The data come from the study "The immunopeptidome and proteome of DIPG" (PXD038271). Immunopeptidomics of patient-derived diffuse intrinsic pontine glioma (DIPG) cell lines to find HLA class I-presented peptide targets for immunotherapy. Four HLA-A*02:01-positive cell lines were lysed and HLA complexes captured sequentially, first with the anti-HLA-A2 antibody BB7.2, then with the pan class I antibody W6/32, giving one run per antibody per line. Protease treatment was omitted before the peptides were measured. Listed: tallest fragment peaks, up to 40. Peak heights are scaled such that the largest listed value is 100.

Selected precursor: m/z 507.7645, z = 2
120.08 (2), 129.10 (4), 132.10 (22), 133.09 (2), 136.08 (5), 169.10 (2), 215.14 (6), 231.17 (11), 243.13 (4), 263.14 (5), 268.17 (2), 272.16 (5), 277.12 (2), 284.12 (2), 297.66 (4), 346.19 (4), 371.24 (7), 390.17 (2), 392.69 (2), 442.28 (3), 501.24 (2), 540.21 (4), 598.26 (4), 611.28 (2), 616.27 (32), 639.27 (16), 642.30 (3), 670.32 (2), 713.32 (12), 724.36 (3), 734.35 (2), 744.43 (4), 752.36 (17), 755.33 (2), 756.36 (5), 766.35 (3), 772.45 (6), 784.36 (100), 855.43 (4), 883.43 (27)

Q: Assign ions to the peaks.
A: 132.10 y1 +L, 231.17 y2 +V, 501.24 b4, 616.27 b5 +D, 713.32 b6 +P, 784.36 b7 +A, 392.69 b7^2, 883.43 b8 +V, 598.26 b5-18, 766.35 b7-18, 855.43 a8, 169.10 int. PA, 268.17 int. PAV, 284.12 int. DPA

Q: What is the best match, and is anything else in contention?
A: KEGWDPAVL, probability 0.99

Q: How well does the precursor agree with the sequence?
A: The expected m/z is 507.7664, making the error -3.7 ppm.

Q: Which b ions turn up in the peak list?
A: b4, b5, b6, b7 and b8.

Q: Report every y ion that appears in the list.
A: y1 and y2.

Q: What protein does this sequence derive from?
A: Nestin (NES, P48681), residues 1329 to 1337.